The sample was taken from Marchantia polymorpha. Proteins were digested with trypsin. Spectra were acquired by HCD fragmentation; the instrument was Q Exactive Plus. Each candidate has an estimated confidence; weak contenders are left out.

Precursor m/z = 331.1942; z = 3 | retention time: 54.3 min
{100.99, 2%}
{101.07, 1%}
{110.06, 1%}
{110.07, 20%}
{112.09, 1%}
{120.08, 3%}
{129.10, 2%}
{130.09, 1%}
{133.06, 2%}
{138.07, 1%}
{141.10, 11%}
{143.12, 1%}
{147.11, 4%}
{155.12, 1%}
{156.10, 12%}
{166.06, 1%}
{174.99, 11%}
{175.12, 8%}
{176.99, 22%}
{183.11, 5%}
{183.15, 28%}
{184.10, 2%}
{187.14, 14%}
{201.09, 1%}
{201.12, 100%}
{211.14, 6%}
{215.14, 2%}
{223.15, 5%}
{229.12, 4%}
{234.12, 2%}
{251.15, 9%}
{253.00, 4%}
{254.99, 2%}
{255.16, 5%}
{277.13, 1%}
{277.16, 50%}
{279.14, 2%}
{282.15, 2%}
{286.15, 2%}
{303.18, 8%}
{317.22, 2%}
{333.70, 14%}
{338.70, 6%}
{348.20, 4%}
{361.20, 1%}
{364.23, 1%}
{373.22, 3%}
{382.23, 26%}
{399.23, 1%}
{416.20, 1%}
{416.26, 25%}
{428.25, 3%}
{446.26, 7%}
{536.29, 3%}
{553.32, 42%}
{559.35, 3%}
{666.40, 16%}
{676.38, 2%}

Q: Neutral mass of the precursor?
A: The neutral mass is 990.561 Da, from (m/z − 1.00728) × 3.

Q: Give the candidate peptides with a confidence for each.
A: DIPLHLQR
Chance of being right: 0.99
Could also be: nothing close

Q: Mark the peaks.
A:
- imm(Q), 101.07
- imm(H), 110.07
- imm(R-NH3), 112.09
- y1, 175.12
- int. IP-CO, 183.15
- a2, 201.12
- int. IP, 211.14
- int. LH-CO, 223.15
- b2, 229.12
- int. LH, 251.15
- y6+++, 255.16
- y4++, 277.16
- y2-NH3, 286.15
- y2, 303.18
- y5++, 333.70
- int. PLH, 348.20
- int. LHL, 364.23
- y6++, 382.23
- y3-NH3, 399.23
- y3, 416.26
- y4-NH3, 536.29
- y4, 553.32
- y5, 666.40